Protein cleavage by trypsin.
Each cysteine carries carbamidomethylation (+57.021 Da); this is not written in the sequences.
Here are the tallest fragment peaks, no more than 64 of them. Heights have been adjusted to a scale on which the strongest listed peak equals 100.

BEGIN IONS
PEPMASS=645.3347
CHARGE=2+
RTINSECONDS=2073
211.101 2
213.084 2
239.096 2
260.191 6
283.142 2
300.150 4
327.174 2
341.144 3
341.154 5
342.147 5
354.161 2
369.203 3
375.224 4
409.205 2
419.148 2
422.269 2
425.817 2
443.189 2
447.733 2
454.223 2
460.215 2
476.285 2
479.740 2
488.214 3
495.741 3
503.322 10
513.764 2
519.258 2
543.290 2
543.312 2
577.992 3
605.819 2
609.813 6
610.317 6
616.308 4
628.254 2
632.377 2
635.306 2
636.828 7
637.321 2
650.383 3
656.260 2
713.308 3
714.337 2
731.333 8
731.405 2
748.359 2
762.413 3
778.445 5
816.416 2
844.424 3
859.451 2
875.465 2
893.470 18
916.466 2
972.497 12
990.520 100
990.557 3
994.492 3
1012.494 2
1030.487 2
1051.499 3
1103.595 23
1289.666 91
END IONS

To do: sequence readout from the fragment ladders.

In neutral form, the 2+ precursor at m/z 645.3347 has a mass of 1288.655 Da.

y ladder, read from the C-terminal end, beginning with water plus a proton (19.018):
y ion 375.224: +356.206 = a gap of unknown composition
y ion 503.322: +128.098 = K
y ion 650.383: +147.061 = F
y ion 778.445: +128.062 = Q
y ion 893.470: +115.025 = D
y ion 990.520: +97.050 = P
y ion 1103.595: +113.075 = L/I
From the final y ion to the whole peptide (MH+): 186.07 = maybe W, or A + D, or E + G; order not shown

b series, N-terminal residue first, counted from a proton (1.007):
b ion 300.150: +299.143 = a gap of unknown composition
b ion 1030.487: +730.337 = a gap of unknown composition
Going from the last b ion to the whole peptide (MH+ minus water): 241.16 = maybe K + L/I; order not shown

b 1030.487 plus y 375.224 differs from the neutral mass plus two protons by 115.04 = D

These steps get as far as [186.07 Da]LPDQFKD[241.16 Da], leaving the gaps open. L = Leu or Ile.

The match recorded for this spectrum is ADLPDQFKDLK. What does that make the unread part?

- AD: calculated 186.064, observed 186.07
- LK: calculated 241.179, observed 241.16
Whole peptide: calculated 1288.666 Da, measured 1288.655.

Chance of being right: 0.99
Labelled peaks: 213.084 = internal-PD | 300.150 = b3 | 341.144 = internal-PDQ | 375.224 = y3 | 488.214 = internal-PDQF | 503.322 = y4 | 543.312 = y9-H2O(2+) | 609.813 = y10(2+) | 610.317 = y10(2+)+i | 616.308 = internal-PDQFK | 632.377 = y5-H2O | 636.828 = prec-NH3(2+) | 650.383 = y5 | 731.333 = internal-PDQFKD | 778.445 = y6 | 875.465 = y7-H2O | 893.470 = y7 | 972.497 = y8-H2O | 990.520 = y8 | 1030.487 = b9 | 1103.595 = y9 | 1289.666 = prec